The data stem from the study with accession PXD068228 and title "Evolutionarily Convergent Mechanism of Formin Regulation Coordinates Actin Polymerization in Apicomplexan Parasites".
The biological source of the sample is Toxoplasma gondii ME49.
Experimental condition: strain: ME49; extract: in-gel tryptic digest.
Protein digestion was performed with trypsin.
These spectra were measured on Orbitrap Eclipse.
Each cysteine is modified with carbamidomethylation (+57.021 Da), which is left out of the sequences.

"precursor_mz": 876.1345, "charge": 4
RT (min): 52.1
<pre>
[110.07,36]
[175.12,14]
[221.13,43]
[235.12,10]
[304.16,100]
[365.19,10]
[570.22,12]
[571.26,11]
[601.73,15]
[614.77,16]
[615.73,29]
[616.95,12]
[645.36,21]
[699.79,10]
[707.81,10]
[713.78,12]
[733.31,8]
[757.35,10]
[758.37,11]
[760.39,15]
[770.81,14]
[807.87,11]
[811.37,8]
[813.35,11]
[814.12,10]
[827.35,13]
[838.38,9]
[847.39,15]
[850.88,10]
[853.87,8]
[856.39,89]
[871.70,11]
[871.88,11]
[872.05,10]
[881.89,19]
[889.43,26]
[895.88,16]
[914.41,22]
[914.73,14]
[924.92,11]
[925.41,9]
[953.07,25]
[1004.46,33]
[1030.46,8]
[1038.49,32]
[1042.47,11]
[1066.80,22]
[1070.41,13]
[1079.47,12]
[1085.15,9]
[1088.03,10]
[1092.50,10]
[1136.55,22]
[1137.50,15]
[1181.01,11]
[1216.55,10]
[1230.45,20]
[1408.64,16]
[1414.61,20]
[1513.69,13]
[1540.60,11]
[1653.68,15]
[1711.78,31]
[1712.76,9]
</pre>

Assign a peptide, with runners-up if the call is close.
TFQCSHHGDCPVGGLHPTVGESHDEDLLDER
Conf.: firm

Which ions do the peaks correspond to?
110.07: imm. H | 175.12: y1 | 221.13: a2 | 235.12: internal-HP | 304.16: y2 | 365.19: internal-GGLH | 571.26: y9++ | 614.77: y10++ | 615.73: b10++ | 616.95: y16+++ | 645.36: y5 | 707.81: y12++ | 713.78: b12++ | 757.35: y13++ | 760.39: y6 | 770.81: b14++ | 807.87: y14++ | 811.37: y22+++ | 827.35: b15++ | 847.39: y15-H2O++ | 850.88: y30++++ | 856.39: y15++ | 871.70: b24+++ | 871.88: p-NH3++++ | 889.43: y7 | 895.88: b16++ | 914.41: y25+++ | 914.73: b25+++ | 924.92: y16++ | 953.07: b26+++ | 1004.46: y8 | 1038.49: y19++ | 1042.47: y28+++ | 1066.80: b29+++ | 1070.41: b9 | 1085.15: y29+++ | 1088.03: y20++ | 1136.55: y21++ | 1137.50: b21++ | 1181.01: b22++ | 1216.55: y22++ | 1230.45: b10 | 1414.61: y12 | 1513.69: y13 | 1540.60: b14 | 1653.68: b15 | 1711.78: y15